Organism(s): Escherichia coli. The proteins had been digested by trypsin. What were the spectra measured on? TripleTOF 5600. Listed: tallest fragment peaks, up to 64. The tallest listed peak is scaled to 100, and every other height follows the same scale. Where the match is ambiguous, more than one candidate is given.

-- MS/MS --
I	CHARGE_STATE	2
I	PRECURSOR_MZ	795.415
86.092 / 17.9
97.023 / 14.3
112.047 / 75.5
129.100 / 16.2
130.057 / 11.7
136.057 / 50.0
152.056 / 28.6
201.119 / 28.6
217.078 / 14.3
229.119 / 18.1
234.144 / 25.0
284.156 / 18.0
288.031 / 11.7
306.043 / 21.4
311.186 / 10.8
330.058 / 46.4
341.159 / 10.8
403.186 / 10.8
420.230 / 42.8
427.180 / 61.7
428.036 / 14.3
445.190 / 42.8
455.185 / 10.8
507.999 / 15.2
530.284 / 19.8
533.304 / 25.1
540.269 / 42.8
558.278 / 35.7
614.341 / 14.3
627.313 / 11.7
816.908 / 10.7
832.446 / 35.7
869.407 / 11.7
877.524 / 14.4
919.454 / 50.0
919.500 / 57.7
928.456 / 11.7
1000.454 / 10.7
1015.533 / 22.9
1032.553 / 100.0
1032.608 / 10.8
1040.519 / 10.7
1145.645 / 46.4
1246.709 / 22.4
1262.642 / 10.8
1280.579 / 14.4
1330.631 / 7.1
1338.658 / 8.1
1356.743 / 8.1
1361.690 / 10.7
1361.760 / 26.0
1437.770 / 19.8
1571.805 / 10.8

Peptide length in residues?
14 amino acid residues.

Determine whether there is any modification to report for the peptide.
No, nothing to report.

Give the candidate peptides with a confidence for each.
DIDTLISNNALWSK
P(correct): 0.99

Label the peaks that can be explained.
[(229.119, "b(2)"), (234.144, "y(2)"), (420.230, "y(3)"), (427.180, "b(4)-H2O"), (445.190, "b(4)"), (530.284, "a(5)"), (533.304, "y(4)"), (540.269, "b(5)-H2O"), (558.278, "b(5)"), (832.446, "y(7)"), (919.454, "y(8)"), (1015.533, "y(9)-NH3"), (1032.553, "y(9)"), (1145.645, "y(10)"), (1338.658, "b(12)-H2O"), (1361.690, "y(12)")]

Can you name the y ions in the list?
y2, y3, y4, y7, y8, y9, y10 and y12.

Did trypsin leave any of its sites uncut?
No, none.

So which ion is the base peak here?
m/z 1032.553, ion y(9), the last 9 residues (ISNNALWSK), charge 1+.